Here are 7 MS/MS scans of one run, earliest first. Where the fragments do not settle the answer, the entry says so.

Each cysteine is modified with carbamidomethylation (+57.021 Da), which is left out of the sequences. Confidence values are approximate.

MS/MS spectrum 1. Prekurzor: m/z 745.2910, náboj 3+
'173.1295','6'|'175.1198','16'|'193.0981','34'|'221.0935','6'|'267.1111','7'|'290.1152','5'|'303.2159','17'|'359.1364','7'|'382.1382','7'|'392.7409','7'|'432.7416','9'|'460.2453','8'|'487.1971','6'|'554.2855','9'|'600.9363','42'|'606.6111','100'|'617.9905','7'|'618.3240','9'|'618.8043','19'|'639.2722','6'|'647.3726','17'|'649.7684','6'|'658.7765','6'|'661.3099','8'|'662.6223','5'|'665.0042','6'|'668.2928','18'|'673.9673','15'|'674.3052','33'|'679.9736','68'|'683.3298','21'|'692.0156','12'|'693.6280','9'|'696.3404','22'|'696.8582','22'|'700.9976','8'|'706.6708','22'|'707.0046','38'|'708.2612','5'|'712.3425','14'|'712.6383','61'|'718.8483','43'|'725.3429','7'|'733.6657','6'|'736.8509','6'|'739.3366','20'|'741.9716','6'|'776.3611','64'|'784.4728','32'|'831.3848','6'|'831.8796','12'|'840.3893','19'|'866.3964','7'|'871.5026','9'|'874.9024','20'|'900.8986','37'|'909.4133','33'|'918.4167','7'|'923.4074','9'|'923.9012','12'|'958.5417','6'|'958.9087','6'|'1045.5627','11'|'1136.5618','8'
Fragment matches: 175.1198 = y1 +R; 303.2159 = y2 +K; 432.7416 = y6^2; 554.2855 = y8^2 +QD; 618.8043 = y9^2 +E; 683.3298 = y10^2 +E; 718.8483 = y11^2 +A; 776.3611 = y12^2 +D; 840.3893 = y13^2 +Q; 221.0935 = b2 +GY; 831.3848 = y13-H2O^2; 831.8796 = y13-NH3^2; 874.9024 = y14-H3PO4^2; 290.1152 = b3-H3PO4; 193.0981 = a2; 712.6383 = prec-H3PO4^3
Best match: GYS(+79.97)S(+79.97)QDAEEQDREFEKR
Estimated probability: 0.98
Other contenders: none found
Modified residues: phosphorylation on S3 and phosphorylation on S4
Calculated mass: 2232.8362 Da
Precursor error: +6.7 ppm
Share of listed intensity explained: 32%
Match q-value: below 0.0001

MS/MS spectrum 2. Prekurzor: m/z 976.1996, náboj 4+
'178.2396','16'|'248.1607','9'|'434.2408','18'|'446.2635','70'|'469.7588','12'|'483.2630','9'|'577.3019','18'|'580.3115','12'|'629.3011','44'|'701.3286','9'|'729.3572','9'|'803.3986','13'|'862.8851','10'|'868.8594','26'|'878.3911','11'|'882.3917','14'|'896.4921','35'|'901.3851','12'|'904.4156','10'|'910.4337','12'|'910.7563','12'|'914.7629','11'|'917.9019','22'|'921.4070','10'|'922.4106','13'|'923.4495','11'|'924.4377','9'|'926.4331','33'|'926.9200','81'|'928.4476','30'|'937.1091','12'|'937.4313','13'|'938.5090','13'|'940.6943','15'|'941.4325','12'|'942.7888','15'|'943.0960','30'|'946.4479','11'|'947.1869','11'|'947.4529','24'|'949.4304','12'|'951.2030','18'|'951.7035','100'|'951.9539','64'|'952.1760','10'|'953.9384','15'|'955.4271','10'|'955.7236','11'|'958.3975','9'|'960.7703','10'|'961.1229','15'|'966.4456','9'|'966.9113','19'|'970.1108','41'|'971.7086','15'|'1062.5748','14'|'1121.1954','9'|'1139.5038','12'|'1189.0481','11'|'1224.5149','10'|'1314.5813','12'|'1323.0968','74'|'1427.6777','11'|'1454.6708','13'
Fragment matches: 896.4921 = y8; 629.3011 = y11^2 +PPS(+79.97); 434.2408 = b8^2; 938.5090 = b9 +A; 469.7588 = b9^2; 1427.6777 = b14; 1323.0968 = b24^2; 882.3917 = b24^3; 483.2630 = y9-H3PO4^2; 1062.5748 = y10-H3PO4; 580.3115 = y11-H3PO4^2; 878.3911 = y15-NH3^2; 921.4070 = b18-NH3^2; 1314.5813 = b24-NH3^2; 1454.6708 = b27-H3PO4^2; 951.7035 = prec-H3PO4^4; 951.9539 = prec-H3PO4^4 iso1
Best match: TVRPEVNAAASSDEVCDGDREKEEPPS(+79.97)PVETTPPR
Estimated probability: 0.55
Other contenders: none found

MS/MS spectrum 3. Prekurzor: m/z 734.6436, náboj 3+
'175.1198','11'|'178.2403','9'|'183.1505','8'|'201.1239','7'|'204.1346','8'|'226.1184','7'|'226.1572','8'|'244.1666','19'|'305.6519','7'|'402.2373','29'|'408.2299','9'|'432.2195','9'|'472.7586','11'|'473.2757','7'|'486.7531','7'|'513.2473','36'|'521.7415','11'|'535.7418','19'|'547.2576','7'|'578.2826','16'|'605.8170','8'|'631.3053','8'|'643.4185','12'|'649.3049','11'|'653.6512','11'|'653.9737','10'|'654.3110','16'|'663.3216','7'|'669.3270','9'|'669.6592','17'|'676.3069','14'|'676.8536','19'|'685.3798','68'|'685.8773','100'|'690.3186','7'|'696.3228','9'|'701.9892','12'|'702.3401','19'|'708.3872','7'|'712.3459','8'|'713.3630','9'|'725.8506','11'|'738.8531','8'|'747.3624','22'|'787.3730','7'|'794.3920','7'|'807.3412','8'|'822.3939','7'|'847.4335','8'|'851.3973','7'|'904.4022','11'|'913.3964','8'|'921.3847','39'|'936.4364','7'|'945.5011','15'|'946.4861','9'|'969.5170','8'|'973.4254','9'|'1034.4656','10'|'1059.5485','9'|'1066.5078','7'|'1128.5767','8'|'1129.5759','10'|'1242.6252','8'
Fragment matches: 175.1198 = y1 +R; 432.2195 = y3 +QE; 547.2576 = y4 +D; 676.3069 = y5 +E; 807.3412 = y6 +M; 921.3847 = y7 +N; 1034.4656 = y8 +I; 904.4022 = b8; 747.3624 = y13-H3PO4^2; 513.2473 = b5-H3PO4; 305.6519 = b6-H3PO4^2; 973.4254 = b9-H3PO4; 535.7418 = b10-H3PO4^2; 649.3049 = b12-H3PO4^2; 701.9892 = prec-H3PO4^3
Best match: SRDAT(+79.97)PPVS(+79.97)PINMEDQER
Estimated probability: 0.60
Other contenders: S(+79.97)RDATPPVS(+79.97)PINMEDQER (0.35)
Too few site-determining ions to place the modification firmly.

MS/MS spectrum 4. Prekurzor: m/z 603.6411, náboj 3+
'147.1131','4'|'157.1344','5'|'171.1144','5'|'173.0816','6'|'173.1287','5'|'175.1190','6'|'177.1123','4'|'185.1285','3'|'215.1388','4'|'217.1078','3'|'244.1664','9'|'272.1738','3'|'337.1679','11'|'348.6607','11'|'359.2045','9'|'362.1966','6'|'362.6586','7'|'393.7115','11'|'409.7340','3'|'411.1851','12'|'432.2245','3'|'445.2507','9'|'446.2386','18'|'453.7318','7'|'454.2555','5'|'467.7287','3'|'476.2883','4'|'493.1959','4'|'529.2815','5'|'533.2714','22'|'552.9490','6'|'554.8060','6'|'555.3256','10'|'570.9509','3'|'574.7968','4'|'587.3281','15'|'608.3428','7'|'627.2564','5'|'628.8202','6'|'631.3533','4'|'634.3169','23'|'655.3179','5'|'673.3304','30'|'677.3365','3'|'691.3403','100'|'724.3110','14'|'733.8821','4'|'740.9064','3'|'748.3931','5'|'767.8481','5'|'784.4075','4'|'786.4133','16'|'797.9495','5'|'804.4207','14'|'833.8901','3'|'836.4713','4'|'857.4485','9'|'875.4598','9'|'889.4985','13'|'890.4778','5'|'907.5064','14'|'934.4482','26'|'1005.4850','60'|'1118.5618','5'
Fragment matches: 175.1190 = y1 +R; 359.2045 = y3 +PS; 446.2386 = y4 +S; 533.2714 = y5 +S; 634.3169 = y6 +T; 691.3403 = y7 +G; 804.4207 = y8 +I; 875.4598 = y9 +A; 627.2564 = b5; 724.3110 = b6 +P; 362.6586 = b6^2; 411.1851 = b7^2 +P; 934.4482 = b8 +L; 467.7287 = b8^2; 1005.4850 = b9 +A; 1118.5618 = b10 +I; 673.3304 = y7-H2O; 337.1679 = y7-H2O^2; 786.4133 = y8-H2O; 393.7115 = y8-H2O^2; 857.4485 = y9-H2O; 631.3533 = y13-H2O^2; 432.2245 = b4-H3PO4; 529.2815 = b5-H3PO4; 362.1966 = b7-H3PO4^2; 836.4713 = b8-H3PO4; 907.5064 = b9-H3PO4; 454.2555 = b9-H3PO4^2; 157.1344 = internal LA-CO; 171.1144 = internal IG; 185.1285 = internal LA; 476.2883 = internal PPPLA
Best match: KFSS(+79.97)PPPLAIGTSSPSR
Estimated probability: 0.75
Other contenders: KFS(+79.97)SPPPLAIGTSSPSR (0.20)
Too few site-determining ions to place the modification firmly.

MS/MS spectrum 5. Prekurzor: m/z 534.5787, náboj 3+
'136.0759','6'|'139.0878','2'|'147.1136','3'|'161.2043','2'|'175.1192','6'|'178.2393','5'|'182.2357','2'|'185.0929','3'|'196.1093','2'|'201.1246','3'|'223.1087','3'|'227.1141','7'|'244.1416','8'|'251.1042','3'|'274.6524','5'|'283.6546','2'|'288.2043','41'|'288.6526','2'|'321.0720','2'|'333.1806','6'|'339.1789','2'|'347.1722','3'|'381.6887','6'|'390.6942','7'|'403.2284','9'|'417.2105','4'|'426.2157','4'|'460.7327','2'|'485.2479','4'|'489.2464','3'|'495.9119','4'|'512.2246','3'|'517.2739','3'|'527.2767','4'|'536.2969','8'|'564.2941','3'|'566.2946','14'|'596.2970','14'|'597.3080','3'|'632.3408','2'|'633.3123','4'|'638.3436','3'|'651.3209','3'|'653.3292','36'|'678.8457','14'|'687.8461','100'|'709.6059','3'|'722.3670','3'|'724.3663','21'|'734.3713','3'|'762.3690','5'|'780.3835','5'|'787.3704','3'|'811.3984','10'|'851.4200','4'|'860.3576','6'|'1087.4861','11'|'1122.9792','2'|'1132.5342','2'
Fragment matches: 175.1192 = y1 +R; 288.2043 = y2 +L; 403.2284 = y3 +D; 566.2946 = y4 +Y; 283.6546 = y4^2; 653.3292 = y5 +S; 724.3663 = y6 +A; 811.3984 = y7 +S; 244.1416 = b2 +SR; 527.2767 = b4 +PW; 489.2464 = y9-H3PO4^2; 227.1141 = b2-NH3; 596.2970 = b5-H3PO4; 780.3835 = b7-H3PO4; 860.3576 = b7-H2O; 390.6942 = b7-H3PO4^2; 851.4200 = b8-H3PO4; 426.2157 = b8-H3PO4^2; 185.0929 = internal PS; 223.1087 = internal SY-CO; 251.1042 = internal SY; 136.0759 = Y immonium
Best match: SRPWS(+79.97)PSASYDLR
Estimated probability: 0.99
Other contenders: none found
Modified residues: phosphorylation on S5
Calculated mass: 1600.7035 Da
Precursor error: +6.7 ppm
Share of listed intensity explained: 48%
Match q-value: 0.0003

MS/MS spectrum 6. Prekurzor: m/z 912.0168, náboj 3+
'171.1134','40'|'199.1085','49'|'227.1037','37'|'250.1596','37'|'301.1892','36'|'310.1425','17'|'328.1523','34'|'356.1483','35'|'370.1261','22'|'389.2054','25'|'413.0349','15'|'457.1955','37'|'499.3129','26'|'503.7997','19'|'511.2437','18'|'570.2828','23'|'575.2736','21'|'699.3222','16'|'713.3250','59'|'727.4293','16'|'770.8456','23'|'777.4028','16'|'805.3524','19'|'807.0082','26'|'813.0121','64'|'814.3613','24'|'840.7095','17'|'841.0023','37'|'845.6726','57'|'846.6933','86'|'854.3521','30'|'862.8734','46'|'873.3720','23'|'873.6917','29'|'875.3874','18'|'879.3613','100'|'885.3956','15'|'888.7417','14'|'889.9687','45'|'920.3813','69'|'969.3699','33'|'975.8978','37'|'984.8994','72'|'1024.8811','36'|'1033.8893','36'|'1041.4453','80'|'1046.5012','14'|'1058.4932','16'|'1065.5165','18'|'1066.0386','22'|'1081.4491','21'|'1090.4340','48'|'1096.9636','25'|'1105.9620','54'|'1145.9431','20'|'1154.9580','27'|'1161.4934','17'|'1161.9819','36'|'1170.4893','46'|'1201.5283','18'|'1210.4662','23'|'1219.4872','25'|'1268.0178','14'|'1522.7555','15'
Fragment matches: 875.3874 = y6; 199.1085 = b2 +TP; 328.1523 = b3 +E; 457.1955 = b4 +E; 570.2828 = b5 +L; 699.3222 = b6 +E; 814.3613 = b7 +D; 499.3129 = y4-H3PO4; 250.1596 = y4-H3PO4^2; 777.4028 = y6-H3PO4; 389.2054 = y6-H3PO4^2; 511.2437 = y8-H3PO4^2; 575.2736 = y9-H3PO4^2; 713.3250 = y11-H3PO4^2; 770.8456 = y12-H3PO4^2; 854.3521 = y13-H3PO4^2; 969.3699 = y15-H3PO4^2; 1033.8893 = y16-H3PO4^2; 1090.4340 = y17-H3PO4^2; 1154.9580 = y18-H3PO4^2; 1219.4872 = y19-H3PO4^2; 1268.0178 = y20-H3PO4^2; 310.1425 = b3-H2O; 171.1134 = a2; 879.3613 = prec-H3PO4^3; 356.1483 = internal PEE
Best match: TPEELEDDS(+79.97)DFEQEDYDVRS(+79.97)R
Estimated probability: 0.99
Other contenders: none found
Modified residues: phosphorylation on S9 and phosphorylation on S20
Calculated mass: 2733.0004 Da
Precursor error: +10.3 ppm
Share of listed intensity explained: 40%
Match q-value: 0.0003

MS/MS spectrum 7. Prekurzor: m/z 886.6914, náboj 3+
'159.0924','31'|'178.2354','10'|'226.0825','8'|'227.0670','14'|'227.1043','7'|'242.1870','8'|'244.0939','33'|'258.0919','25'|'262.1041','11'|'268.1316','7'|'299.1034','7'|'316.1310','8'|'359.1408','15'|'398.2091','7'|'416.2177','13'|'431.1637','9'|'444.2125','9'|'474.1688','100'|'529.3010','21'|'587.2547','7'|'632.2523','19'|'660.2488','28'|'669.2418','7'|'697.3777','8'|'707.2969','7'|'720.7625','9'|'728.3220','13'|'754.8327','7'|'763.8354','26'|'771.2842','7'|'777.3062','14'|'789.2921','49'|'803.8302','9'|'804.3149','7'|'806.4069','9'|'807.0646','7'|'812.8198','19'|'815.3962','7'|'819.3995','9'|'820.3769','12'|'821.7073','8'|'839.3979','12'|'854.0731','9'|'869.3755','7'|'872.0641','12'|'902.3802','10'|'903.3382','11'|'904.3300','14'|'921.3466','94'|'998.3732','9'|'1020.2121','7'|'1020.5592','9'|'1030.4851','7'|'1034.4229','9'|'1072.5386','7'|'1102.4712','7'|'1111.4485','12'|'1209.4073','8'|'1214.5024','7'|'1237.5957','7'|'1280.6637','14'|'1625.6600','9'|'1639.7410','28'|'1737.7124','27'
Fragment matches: 262.1041 = y2 +EN; 921.3466 = y7; 1034.4229 = y8 +L; 242.1870 = b2 +IK; 529.3010 = b5 +EAS; 777.3062 = b13^2; 812.8198 = b14^2 +A; 1737.7124 = b15 +L; 869.3755 = b15^2; 244.0939 = y2-H2O; 431.1637 = y3-NH3; 903.3382 = y7-H2O; 904.3300 = y7-NH3; 728.3220 = b13-H3PO4^2; 763.8354 = b14-H3PO4^2; 804.3149 = b14-NH3^2; 1639.7410 = b15-H3PO4; 820.3769 = b15-H3PO4^2; 1214.5024 = b21-H3PO4^2; 227.1043 = internal PE; 258.0919 = internal PC; 316.1310 = internal WE; 359.1408 = internal PCT; 416.2177 = internal KEAS; 474.1688 = internal PCTD; 660.2488 = internal PCTDW; 789.2921 = internal PCTDWE; 159.0924 = W immonium
Best match: IKEASPES(+79.97)EDEEEALPCTDWEN
Estimated probability: 0.55
Other contenders: IKEAS(+79.97)PESEDEEEALPCTDWEN (0.30)
Too few site-determining ions to place the modification firmly.

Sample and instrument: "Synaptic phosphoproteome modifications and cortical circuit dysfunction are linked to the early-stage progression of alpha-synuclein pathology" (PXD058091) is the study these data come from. The sample analysed here came from Mus musculus. The sample: strain: C57; material: sensorimotor cortex homogenate; treatment: alpha-synuclein preformed fibrils; time: 3 months post-injection; extract: phosphopeptide enrichment (PolyMAC). Enzyme used for proteolysis: trypsin. The mass spectrometer used was Orbitrap Fusion Lumos, with HCD as the fragmentation method.